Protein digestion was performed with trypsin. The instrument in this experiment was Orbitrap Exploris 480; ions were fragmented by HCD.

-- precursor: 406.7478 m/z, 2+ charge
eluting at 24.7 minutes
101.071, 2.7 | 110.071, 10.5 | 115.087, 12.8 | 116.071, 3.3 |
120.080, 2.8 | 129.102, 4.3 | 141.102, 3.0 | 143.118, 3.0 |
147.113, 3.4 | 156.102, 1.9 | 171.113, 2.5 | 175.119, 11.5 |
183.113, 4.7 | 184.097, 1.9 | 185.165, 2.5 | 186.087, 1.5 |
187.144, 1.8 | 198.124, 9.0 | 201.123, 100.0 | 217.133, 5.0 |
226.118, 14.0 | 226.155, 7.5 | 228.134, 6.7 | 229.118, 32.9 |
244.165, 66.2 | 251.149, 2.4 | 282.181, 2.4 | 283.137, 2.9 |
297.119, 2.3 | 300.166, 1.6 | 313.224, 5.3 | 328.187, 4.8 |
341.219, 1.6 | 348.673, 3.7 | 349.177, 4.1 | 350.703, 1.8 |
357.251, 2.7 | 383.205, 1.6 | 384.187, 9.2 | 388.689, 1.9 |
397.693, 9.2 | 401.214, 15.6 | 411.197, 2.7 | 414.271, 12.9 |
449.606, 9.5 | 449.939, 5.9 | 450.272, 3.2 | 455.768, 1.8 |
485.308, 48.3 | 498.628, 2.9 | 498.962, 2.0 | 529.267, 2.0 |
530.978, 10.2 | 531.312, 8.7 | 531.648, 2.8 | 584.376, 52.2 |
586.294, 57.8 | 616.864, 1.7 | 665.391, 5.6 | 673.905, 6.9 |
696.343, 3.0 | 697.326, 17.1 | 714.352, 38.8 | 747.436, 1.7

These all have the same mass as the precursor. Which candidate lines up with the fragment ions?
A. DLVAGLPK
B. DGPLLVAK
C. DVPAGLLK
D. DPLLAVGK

A, DLVAGLPK. The matched b and y ions number 8 for A, 1 for B, 1 for C and 2 for D.

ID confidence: high, 99%
Fragment assignments: y1 = 147.113, y2 = 244.165, y3 = 357.251, y4 = 414.271, y5 = 485.308, y6 = 584.376, b2 = 229.118, b3 = 328.187, y1-H2O = 129.102, y2-H2O = 226.155, a2 = 201.123, internal VA-CO = 143.118, internal VA = 171.113, internal VAG = 228.134, internal LVAG = 341.219